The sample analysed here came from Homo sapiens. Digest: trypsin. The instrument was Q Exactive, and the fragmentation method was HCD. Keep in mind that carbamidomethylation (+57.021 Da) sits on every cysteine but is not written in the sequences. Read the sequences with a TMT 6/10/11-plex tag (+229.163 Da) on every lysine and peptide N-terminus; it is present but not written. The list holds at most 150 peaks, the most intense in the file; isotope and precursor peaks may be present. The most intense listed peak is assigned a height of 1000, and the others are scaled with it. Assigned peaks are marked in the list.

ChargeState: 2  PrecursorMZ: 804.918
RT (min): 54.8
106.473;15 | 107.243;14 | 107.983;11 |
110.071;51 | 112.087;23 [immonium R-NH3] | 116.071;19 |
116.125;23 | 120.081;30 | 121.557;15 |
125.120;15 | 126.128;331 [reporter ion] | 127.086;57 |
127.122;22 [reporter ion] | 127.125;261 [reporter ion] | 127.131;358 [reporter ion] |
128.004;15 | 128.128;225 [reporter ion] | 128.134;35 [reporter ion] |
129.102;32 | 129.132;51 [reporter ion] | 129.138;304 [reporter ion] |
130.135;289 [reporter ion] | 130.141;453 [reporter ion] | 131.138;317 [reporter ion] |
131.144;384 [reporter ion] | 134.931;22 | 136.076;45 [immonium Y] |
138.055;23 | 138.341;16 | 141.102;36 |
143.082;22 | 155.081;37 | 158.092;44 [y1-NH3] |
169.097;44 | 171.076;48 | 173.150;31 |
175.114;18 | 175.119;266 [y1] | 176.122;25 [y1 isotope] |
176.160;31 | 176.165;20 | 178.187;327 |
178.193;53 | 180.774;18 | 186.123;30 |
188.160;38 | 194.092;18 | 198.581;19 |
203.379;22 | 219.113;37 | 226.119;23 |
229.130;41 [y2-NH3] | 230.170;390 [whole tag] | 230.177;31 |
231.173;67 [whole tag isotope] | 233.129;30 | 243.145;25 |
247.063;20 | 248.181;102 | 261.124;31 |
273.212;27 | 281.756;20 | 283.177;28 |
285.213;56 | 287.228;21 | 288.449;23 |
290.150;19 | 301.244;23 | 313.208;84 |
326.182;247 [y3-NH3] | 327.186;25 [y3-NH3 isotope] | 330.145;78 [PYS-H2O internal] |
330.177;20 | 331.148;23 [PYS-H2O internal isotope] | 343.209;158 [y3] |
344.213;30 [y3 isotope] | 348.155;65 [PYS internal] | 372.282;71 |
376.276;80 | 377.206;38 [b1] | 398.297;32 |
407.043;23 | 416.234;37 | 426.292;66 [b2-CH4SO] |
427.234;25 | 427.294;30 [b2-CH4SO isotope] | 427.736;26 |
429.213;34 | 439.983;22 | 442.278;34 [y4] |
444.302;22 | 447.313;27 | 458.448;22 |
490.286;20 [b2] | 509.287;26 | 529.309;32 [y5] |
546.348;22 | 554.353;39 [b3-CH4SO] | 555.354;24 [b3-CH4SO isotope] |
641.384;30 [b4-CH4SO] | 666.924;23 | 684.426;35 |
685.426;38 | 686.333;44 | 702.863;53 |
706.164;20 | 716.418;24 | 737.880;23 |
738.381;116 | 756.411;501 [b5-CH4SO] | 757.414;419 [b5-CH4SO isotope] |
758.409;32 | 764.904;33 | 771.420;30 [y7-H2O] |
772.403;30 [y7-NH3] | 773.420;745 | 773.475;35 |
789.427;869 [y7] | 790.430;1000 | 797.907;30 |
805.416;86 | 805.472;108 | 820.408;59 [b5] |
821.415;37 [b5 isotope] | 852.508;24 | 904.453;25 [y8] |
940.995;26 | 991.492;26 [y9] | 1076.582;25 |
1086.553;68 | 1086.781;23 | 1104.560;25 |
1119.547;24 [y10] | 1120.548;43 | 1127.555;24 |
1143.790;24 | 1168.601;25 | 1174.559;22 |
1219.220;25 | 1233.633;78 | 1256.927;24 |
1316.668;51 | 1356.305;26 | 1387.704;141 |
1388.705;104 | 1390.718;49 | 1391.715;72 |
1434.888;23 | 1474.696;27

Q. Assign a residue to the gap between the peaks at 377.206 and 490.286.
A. The interval measures 113.080 and matches leucine or isoleucine (L/I), residue mass 113.084.

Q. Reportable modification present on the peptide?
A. Yes, this peptide carries oxidation on M1.

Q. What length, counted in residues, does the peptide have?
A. A total of 12 residues.

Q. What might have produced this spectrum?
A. M[Oxidation]LQSDPYSVPAR
Conf.: very high
Runners-up: none close